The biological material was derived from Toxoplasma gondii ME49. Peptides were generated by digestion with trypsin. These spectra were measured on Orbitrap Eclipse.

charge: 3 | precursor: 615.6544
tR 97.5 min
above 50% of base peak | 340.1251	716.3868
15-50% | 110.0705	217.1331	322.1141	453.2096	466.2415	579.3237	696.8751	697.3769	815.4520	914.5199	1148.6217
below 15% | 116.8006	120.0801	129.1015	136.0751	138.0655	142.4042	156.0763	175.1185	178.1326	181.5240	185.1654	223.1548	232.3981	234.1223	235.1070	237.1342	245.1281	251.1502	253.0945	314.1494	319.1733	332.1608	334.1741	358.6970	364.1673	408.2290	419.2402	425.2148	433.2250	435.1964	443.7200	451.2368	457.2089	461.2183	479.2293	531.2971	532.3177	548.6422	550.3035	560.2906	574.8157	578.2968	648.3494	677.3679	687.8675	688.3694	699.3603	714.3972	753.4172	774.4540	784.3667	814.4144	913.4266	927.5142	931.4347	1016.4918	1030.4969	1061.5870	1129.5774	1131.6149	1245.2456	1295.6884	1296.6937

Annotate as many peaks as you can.
y1 = 175.1185; y3 = 319.1733; y4 = 466.2415; y5 = 579.3237; y6 = 716.3868; y6^2+ = 358.6970; y7 = 815.4520; y7^2+ = 408.2290; y8 = 914.5199; y9 = 1061.5870; y9^2+ = 531.2971; y10 = 1148.6217; y10^2+ = 574.8157; y11 = 1295.6884; y11^2+ = 648.3494; y12^2+ = 696.8751; y13^2+ = 753.4172; b3 = 340.1251; b4 = 453.2096; b7 = 784.3667; b8 = 931.4347; b9 = 1030.4969; b10 = 1129.5774; y2-NH3 = 245.1281; y6-NH3 = 699.3603; y12-H2O^2+ = 687.8675; y12-NH3^2+ = 688.3694; b3-H2O = 322.1141; b4-H2O = 435.1964; b8-H2O = 913.4266; b8-H2O^2+ = 457.2089; a4 = 425.2148; internal-HI-CO = 223.1548; internal-FS = 235.1070; internal-VH = 237.1342; internal-HI = 251.1502; internal-DH = 253.0945; internal-PFS-H2O = 314.1494; internal-PFS = 332.1608; internal-SFV = 334.1741; internal-PFSF = 479.2293; internal-PFSFV = 578.2968; internal-PFSFVV = 677.3679; immonium H = 110.0705; immonium F = 120.0801; y12^2+ isotope = 697.3769; y11 isotope = 1296.6937

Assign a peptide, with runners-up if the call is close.
SDHIPFSFVVHLFGSR [very high]

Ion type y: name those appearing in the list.
y1, y3, y4, y5, y6, y7, y8, y9, y10, y11, y12 and y13.

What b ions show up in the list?
b3, b4, b7, b8, b9 and b10.

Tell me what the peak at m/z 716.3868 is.
The identity of the m/z 716.3868 peak is y6: the last 6 residues (HLFGSR), charge 1+.